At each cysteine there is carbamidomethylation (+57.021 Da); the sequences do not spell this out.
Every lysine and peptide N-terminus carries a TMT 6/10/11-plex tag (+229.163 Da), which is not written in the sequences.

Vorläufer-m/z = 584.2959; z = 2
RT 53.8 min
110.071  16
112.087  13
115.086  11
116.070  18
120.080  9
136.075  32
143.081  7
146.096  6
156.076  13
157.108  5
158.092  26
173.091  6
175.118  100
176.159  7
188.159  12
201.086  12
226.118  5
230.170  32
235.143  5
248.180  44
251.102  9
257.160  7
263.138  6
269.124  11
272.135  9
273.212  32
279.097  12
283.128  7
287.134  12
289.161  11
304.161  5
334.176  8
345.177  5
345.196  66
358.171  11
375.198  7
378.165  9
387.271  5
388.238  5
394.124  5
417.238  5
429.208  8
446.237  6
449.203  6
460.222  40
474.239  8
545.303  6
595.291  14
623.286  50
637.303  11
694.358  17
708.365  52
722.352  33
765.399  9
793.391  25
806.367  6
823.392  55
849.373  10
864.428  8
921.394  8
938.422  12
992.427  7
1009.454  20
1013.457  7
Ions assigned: 175.118 = y1, 304.161 = y2, 545.303 = y5, 708.365 = y6, 823.392 = y7, 345.196 = b1, 460.222 = b2, 623.286 = b3, 864.428 = b6, 157.108 = y1-H2O, 158.092 = y1-NH3, 287.134 = y2-NH3, 806.367 = y7-NH3, 595.291 = a3, 251.102 = internal DY-CO, 279.097 = internal DY, 112.087 = imm. R-NH3, 136.075 = imm. Y, 230.170 = tag ion
ID: DDYALGER (strong, 90%)
PTMs: only the fixed ones
Molecular formula: C47[13C]4H79N12[15N]O18
Monoisotopic mass: 1166.5771 Da
Precursor error: +0.2 ppm
Bonds covered: 5 of 7
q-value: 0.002
Source protein: E3 ubiquitin-protein ligase RNF126 (RNF126, Q9BV68)
Residues the ladder does not order: A4-G6

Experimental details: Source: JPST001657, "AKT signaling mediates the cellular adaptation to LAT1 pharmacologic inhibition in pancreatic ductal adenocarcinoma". The sample material stems from Homo sapiens. Sample conditions: strain: MIA PaCa-2; material: cells. Digestion of the proteins employed trypsin. Note that the instrument was Q Exactive.